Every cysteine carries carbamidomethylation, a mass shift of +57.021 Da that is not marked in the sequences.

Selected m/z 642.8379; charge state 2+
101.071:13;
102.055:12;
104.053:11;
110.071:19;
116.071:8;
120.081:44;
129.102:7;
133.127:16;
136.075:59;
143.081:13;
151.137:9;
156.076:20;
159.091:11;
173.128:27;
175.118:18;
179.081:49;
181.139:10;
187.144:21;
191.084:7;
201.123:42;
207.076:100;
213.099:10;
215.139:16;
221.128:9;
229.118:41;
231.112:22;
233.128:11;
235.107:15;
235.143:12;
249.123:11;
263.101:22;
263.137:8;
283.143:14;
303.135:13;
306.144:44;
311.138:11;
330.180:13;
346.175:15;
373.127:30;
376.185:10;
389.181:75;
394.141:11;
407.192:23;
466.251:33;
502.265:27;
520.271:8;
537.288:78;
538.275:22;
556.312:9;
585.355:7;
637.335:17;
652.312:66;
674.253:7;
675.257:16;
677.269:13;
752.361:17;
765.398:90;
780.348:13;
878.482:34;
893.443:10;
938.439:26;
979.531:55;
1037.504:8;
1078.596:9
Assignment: [+43.0058]-YVTIIDAPGHR
Conf.: very strong, 99%
Formula: C57H89N17O17
Matched intensity: 62%
Cleavages seen: 8 of 10
Observed mass: 1283.661 Da
Labelled peaks: 207.076 is b1 | 765.398 is y7 | 537.288 is y5 | 389.181 is b3-H2O | 652.312 is y6 | 136.075 is imm. Y | 979.531 is y9 | 179.081 is a1 | 306.144 is b2 | 201.123 is int. VT | 229.118 is int. ID | 878.482 is y8 | 466.251 is y4 | 173.128 is int. VT-CO | 502.265 is b4-H2O | 407.192 is b3 | 187.144 is int. TI-CO | 110.071 is imm. H | 175.118 is y1 | 215.139 is int. TI | 1078.596 is y10 | 520.271 is b4

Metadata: Species of origin: Homo sapiens. The sample: strain: HCA2-hTert; material: primary fibroblasts; genotype: ATG5 knockout; treatment: heavy SILAC labeling (13C6 Arg, 13C6 Lys); time: 4 days of labeling; medium: SILAC MEM with 15% dialyzed FBS; setting: confluent quiescent culture; fraction: 4. Tandem mass spectra were obtained by HCD.